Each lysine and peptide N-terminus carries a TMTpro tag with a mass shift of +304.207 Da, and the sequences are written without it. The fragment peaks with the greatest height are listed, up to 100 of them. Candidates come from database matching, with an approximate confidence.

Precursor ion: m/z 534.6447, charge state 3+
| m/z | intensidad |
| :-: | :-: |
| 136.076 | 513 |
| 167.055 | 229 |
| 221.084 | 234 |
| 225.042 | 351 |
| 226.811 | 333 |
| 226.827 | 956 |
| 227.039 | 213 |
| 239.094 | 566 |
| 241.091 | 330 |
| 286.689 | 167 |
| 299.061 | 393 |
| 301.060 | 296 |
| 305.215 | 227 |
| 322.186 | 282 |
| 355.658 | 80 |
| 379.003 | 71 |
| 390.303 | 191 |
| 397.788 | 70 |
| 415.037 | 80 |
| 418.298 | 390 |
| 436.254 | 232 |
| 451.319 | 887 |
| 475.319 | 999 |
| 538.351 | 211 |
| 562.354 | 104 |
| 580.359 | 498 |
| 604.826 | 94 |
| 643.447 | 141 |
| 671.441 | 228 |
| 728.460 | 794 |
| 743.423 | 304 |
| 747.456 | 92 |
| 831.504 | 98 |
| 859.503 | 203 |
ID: LGPVGMYEK 0.99
Molecular formula: C61[13C]14H122N12[15N]4O19S; Monoisotopic mass: 1600.9144 Da; Explained intensity: 51%; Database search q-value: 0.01; Protein match: UDP-N-acetylenolpyruvoylglucosamine reductase (murB, P61433); Position in protein: 286-294; Species: Bdellovibrio bacteriovorus; Precursor neutral mass: 1600.912 Da
Assigned peaks:
y1	451.319
y2	580.359
y3	743.423
b1	418.298
b2	475.319
b4	671.441
b5	728.460
b6	859.503
y2-H2O	562.354
a1	390.303
a4	643.447
a6	831.504
imm. Y	136.076
whole tag	305.215

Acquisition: Species of origin: Bdellovibrio bacteriovorus HD100. Sample conditions: strain: HD100 and K-12 MG1655; material: cell pellet; genotype: wild type; medium: Ca/HEPES buffer. The digesting enzyme was trypsin. Acquisition instrument: Orbitrap Fusion Lumos.